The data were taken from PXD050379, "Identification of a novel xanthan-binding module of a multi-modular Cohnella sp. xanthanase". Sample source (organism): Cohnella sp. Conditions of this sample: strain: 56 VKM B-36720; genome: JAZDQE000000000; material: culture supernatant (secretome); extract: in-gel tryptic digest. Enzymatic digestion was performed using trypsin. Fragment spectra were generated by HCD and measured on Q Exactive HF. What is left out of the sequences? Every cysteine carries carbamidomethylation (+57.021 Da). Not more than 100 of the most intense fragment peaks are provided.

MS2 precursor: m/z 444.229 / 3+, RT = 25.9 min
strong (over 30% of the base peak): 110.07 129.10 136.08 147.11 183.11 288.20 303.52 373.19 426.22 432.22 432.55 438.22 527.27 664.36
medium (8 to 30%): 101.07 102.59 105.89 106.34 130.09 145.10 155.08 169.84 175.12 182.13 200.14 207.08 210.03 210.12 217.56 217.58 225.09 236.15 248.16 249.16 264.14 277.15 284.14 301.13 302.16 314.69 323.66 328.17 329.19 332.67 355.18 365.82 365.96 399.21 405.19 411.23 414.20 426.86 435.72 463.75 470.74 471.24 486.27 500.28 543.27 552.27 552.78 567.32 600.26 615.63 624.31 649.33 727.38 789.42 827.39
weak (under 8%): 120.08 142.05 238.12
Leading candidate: QVYIYHTHNR - 0.99
Modifications: none; Formula: C60H87N19O16; Matched intensity: 35%; Bonds covered: 7 of 9; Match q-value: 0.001; Source protein: Stage II sporulation protein P (KB449_23725, A0ABT6TME4); Position in protein: 203-212; Observed mass: 1329.665 Da
Fragment annotation:
y1+: 175.12
y3+: 426.22
y4+: 527.27
y4++: 264.14
y5++: 332.67
y6+: 827.39
y6++: 414.20
y7++: 470.74
y8++: 552.27
y5-H2O++: 323.66
y6-H2O++: 405.19
y8-H2O++: 543.27
b2-H2O+: 210.12
b3-H2O+: 373.19
b4-H2O+: 486.27
b5-H2O+: 649.33
a1+: 101.07
a2+: 200.14
parent-H2O+++: 438.22
immonium H: 110.07
immonium Y: 136.08